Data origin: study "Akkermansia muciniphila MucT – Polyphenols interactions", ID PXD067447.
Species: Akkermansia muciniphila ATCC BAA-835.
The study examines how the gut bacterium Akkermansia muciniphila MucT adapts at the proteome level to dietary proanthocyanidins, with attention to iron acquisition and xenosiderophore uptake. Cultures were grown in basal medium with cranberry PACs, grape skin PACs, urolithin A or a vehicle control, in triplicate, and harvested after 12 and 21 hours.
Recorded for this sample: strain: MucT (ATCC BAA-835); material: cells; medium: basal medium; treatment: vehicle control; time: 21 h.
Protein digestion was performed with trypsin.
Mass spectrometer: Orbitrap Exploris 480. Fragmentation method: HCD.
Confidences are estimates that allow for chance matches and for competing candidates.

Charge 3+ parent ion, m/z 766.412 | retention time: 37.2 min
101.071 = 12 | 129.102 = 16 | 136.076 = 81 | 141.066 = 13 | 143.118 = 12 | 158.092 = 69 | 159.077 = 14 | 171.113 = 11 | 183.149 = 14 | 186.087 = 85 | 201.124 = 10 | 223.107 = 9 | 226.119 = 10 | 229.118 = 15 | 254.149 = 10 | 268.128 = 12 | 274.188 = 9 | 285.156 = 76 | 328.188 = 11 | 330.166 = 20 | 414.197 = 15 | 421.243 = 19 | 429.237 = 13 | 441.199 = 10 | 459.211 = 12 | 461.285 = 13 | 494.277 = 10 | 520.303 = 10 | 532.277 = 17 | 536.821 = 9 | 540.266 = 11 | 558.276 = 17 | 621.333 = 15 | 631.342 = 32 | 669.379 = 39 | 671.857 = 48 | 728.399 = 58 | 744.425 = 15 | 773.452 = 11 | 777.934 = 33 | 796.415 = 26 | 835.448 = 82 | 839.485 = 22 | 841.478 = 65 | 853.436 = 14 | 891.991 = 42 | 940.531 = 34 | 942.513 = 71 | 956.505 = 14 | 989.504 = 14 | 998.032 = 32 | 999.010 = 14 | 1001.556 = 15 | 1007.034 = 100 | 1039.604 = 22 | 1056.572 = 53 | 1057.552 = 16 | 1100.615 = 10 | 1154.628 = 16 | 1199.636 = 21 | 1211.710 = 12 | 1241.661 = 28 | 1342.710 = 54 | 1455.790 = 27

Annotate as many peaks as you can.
{"461.285": "y4+", "669.379": "y6+", "839.485": "y8+", "940.531": "y9+", "1039.604": "y10+", "520.303": "y10++", "1154.628": "y11+", "1241.661": "y12+", "621.333": "y12++", "1342.710": "y13+", "671.857": "y13++", "1455.790": "y14+", "728.399": "y14++", "777.934": "y15++", "835.448": "y16++", "891.991": "y17++", "942.513": "y18++", "1007.034": "y19++", "186.087": "b2+", "285.156": "b3+", "414.197": "b4+", "129.102": "y1-H2O+", "998.032": "y19-H2O++", "268.128": "b3-NH3+", "158.092": "a2+", "141.066": "internal TG-H2O", "143.118": "internal AV-CO", "159.077": "internal TG", "171.113": "internal AV", "201.124": "internal VT", "229.118": "internal VE", "328.188": "internal LDV", "330.166": "internal VET", "429.237": "internal TLDV", "459.211": "internal ETLD"}

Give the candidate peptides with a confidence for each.
NAVETLDVITSDVTGIHATGRK
Confidence in the match: almost certain